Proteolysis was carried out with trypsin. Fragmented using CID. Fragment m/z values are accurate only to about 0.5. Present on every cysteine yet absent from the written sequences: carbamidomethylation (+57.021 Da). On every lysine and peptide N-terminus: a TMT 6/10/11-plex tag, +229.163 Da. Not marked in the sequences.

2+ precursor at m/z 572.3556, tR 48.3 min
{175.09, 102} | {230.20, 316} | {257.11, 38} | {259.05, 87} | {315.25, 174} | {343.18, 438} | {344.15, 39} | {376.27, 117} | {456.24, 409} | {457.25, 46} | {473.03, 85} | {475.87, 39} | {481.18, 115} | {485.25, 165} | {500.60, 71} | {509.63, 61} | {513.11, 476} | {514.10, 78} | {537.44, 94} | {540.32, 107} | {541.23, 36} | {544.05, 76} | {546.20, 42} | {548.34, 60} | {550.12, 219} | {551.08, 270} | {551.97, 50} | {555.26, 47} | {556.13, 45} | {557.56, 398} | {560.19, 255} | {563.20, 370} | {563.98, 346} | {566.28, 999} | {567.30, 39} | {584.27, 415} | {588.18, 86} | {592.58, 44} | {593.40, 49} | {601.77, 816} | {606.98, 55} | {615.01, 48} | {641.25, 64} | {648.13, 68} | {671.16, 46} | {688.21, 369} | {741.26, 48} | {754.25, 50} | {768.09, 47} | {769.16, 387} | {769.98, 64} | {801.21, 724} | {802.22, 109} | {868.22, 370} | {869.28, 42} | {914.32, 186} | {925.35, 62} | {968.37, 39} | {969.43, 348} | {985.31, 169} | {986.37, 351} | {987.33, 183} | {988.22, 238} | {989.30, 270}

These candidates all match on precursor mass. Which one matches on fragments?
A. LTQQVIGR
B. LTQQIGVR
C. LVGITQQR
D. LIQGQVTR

Candidate D: LIQGQVTR.

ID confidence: almost certain
Peak labels: 175.09 -> y_1; 259.05 -> y_2-NH3; 315.25 -> a_1; 343.18 -> b_1; 456.24 -> b_2; 457.25 -> b_2 M+1; 560.19 -> y_5; 563.20 -> prec-H2O++; 566.28 -> b_3-H2O; 584.27 -> b_3; 641.25 -> b_4; 671.16 -> y_6-NH3; 688.21 -> y_6; 801.21 -> y_7; 802.22 -> y_7 M+1; 969.43 -> b_7